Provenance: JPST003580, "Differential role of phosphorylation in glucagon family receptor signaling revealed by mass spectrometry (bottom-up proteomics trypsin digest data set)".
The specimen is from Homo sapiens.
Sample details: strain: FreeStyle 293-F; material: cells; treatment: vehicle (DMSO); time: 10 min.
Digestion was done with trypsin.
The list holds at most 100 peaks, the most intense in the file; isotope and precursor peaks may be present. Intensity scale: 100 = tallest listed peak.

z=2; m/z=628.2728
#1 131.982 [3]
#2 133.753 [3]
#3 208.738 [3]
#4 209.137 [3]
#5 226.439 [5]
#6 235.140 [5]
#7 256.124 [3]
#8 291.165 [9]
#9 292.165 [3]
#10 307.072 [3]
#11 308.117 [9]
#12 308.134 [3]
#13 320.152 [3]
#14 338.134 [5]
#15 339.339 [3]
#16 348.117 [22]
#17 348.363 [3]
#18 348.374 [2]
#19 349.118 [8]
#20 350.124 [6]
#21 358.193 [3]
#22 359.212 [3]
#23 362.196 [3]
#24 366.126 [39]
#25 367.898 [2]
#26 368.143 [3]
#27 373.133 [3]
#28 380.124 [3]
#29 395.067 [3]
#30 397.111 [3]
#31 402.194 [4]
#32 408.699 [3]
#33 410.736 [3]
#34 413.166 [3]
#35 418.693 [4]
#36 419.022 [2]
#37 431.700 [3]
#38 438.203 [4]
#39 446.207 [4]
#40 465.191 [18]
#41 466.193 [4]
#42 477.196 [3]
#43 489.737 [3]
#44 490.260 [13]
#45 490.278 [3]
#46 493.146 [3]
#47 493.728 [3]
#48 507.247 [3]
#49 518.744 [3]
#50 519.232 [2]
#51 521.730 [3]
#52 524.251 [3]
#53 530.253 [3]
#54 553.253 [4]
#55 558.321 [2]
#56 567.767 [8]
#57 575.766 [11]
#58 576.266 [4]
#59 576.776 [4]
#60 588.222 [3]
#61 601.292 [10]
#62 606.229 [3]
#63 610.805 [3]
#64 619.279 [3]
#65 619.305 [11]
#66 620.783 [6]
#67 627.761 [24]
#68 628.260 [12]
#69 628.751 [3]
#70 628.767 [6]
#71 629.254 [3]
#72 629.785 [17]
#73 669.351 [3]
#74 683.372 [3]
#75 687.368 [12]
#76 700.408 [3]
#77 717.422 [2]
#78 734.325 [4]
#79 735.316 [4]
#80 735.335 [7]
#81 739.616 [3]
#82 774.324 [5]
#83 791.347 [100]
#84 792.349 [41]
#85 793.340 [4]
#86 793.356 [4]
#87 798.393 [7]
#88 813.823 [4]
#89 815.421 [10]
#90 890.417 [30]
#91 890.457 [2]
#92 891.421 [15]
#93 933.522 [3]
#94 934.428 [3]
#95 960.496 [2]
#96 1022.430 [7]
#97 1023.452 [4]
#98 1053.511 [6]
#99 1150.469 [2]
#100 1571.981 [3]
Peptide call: no peptide assigned